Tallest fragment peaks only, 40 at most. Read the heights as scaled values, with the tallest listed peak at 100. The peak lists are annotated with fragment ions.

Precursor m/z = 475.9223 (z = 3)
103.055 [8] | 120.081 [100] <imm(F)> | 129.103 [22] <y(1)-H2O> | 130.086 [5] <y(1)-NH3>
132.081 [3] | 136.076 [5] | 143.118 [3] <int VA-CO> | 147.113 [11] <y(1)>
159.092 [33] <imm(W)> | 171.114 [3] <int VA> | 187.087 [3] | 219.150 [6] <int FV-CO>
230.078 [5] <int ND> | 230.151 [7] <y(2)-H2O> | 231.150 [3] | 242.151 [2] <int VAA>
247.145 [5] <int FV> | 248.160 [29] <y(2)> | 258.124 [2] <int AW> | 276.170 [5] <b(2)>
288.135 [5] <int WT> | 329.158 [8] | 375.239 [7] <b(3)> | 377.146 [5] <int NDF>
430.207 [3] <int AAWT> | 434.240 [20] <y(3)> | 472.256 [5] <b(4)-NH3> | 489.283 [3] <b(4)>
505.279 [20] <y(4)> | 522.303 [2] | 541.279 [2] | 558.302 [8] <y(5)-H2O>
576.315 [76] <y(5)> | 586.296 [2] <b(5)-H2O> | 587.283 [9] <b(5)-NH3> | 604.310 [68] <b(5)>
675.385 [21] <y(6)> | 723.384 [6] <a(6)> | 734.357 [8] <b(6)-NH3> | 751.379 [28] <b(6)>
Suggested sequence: KFVNDFVAAWTK - 99%
Mods: none; Elemental formula: C69H100N16O17; Precursor error: -0.1 ppm; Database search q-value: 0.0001; Taxon: Verticillium dahliae; Measured neutral mass: 1424.745 Da; Order not shown by the fragments: K1-F2

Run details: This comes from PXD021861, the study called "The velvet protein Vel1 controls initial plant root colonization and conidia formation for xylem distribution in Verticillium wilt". Sampled organism(s): Verticillium dahliae JR2. Recorded for this sample: strain: JR2; material: mycelium; medium: potato dextrose medium; time: 72 h growth; extract: GFP-Trap affinity pull-down. The digestion used trypsin. Spectra from Q Exactive HF. Fragments with a clear isotope pattern were recalculated as singly charged ions.